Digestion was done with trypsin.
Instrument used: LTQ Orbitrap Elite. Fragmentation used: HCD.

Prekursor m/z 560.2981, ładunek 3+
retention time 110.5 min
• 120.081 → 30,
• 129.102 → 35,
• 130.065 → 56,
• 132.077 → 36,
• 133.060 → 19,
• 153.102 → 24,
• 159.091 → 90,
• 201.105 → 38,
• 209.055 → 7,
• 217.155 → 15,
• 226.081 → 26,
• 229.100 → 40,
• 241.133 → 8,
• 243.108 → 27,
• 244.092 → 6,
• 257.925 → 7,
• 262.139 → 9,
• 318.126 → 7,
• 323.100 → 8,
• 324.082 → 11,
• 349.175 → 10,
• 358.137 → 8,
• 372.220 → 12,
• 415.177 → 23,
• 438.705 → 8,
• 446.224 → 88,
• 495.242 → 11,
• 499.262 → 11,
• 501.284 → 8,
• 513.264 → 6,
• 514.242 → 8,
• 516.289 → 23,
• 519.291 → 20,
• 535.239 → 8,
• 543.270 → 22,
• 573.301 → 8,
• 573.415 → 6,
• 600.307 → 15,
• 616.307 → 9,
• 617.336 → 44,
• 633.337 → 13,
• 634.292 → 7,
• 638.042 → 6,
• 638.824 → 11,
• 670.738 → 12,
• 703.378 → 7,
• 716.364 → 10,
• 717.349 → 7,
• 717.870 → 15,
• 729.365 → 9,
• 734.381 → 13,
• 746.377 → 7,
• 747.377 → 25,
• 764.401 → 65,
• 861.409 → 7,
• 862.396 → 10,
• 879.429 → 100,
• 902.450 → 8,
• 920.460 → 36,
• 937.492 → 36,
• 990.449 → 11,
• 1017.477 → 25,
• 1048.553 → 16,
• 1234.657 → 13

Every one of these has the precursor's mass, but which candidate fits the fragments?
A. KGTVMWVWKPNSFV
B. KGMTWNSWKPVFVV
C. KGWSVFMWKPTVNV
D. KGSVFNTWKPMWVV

D.

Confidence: 99%
Fragment assignments:
217.155: y2
747.377: y12++
372.220: b4
519.291: b5
633.337: b6
734.381: b7
920.460: b8
1048.553: b9
573.301: b10++
638.824: b11++
501.284: b5-H2O
616.307: b6-NH3
716.364: b7-H2O
717.349: b7-NH3
902.450: b8-H2O
415.177: internal-PMW
514.242: internal-PMWV
543.270: internal-WKPM
120.081: imm F
159.091: imm W